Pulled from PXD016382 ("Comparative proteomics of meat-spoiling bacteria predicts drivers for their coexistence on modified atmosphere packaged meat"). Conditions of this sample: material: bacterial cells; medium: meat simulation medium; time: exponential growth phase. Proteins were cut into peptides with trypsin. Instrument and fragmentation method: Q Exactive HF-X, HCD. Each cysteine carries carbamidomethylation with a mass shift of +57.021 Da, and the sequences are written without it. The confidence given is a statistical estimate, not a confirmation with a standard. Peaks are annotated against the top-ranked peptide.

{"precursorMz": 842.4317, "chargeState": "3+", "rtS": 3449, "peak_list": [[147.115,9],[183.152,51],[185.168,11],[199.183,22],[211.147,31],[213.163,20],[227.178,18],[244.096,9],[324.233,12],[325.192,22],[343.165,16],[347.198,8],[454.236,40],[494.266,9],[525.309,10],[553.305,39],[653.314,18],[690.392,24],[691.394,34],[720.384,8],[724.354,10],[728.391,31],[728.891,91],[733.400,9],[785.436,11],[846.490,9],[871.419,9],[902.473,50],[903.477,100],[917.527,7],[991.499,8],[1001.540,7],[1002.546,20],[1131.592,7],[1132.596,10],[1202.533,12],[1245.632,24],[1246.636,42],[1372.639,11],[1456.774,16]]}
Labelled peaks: {"y1": 147.115, "y6": 733.400, "y7": 846.490, "y8": 917.527, "b10": 991.499}
Candidates, best first:
- LAAEHATPAEVEEMEAICLAIEK (tentative, 60%)
Apparently also in the isolation window: ILPINEVPDPVFAEK (2+, m/z 840.98): b2 227.178, b3 324.233, y3 347.198, y4 494.266, y6 690.392, y8 902.473, y9 1001.540